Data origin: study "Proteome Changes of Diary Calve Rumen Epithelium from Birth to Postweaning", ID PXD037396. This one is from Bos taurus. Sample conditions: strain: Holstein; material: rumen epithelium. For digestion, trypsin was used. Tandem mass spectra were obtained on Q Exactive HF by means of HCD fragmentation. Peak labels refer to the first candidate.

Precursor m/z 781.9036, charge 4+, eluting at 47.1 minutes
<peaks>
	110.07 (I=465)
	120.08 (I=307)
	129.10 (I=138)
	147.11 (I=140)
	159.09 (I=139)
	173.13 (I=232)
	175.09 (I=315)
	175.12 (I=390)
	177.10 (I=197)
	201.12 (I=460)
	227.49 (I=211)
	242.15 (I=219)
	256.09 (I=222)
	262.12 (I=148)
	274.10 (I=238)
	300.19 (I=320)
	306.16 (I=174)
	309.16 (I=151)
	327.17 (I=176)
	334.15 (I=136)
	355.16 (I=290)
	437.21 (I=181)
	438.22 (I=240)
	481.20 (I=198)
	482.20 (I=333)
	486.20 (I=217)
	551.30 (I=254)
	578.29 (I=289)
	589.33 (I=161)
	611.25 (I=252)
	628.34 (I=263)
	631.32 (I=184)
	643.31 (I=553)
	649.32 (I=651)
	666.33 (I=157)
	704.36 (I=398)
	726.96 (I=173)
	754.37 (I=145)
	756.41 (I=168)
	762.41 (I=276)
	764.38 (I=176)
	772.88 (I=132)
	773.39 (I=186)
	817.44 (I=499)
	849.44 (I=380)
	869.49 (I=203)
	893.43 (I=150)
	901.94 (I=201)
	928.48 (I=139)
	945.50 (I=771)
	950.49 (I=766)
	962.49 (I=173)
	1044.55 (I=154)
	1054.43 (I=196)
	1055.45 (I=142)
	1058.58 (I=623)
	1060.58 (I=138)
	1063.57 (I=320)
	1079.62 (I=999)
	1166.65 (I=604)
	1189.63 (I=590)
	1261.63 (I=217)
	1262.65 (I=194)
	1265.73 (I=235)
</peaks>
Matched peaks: 110.07 [immonium H], 120.08 [immonium F], 175.12 [y1], 201.12 [a2], 578.29 [y5], 628.34 [b6-H2O], 649.32 [y6], 762.41 [y7], 764.38 [b14-H2O²⁺], 773.39 [b14²⁺], 849.44 [y8], 901.94 [b17-H2O²⁺], 950.49 [y9], 1063.57 [y10]
Matches:
#1 LDKFAAEHTIFASNTSSLQITSLANSTTR (prob. 0.90)
PTMs: none | Chemical formula: C135H218N38O47 | Matched intensity: 28% | Bond coverage: 8 of 28 | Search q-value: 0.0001 | Stretches of unproven order: L1-N14, T15-Q19, N25-T28
Apparently also in the isolation window: EGSVMLQIDVDTVR (2+, m/z 781.39): 274.10 [b3], 589.33 [y5], 704.36 [y6], 817.44 [y7], 945.50 [y8], 1058.58 [y9], 1189.63 [y10]